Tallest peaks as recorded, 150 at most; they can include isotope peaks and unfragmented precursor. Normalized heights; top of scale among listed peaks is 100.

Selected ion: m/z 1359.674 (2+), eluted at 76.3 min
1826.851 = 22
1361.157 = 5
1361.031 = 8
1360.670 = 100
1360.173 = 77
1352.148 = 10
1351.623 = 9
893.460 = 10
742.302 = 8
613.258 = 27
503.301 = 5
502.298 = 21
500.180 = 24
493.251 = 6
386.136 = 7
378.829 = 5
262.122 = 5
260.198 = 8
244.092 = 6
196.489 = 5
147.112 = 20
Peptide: C[+39.9949]IENLEELQSLRELDLYDNQIK - 0.40
Neutral mass: 2717.333 Da
Fragment matches:
147.11 → y1
244.09 → internal EN
260.20 → y2
386.14 → b3
500.18 → b4
502.30 → y4
503.30 → y4 isotope
613.26 → b5
742.30 → b6
893.46 → y7

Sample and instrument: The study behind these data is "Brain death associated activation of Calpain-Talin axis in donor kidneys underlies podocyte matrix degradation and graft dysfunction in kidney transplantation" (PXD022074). Source species: Homo sapiens. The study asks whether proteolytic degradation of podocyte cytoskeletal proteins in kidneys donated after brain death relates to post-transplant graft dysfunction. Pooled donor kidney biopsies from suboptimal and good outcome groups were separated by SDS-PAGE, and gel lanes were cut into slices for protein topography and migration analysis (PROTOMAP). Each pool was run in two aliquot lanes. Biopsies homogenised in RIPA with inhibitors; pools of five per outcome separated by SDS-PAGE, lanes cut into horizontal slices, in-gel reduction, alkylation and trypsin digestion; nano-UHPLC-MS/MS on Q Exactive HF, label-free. Experimental condition: run type: fraction series; material: kidney cortex biopsy, pooled; fraction: gel slice 15. Proteolysis was carried out with trypsin. The mass spectrometer was Q Exactive HF.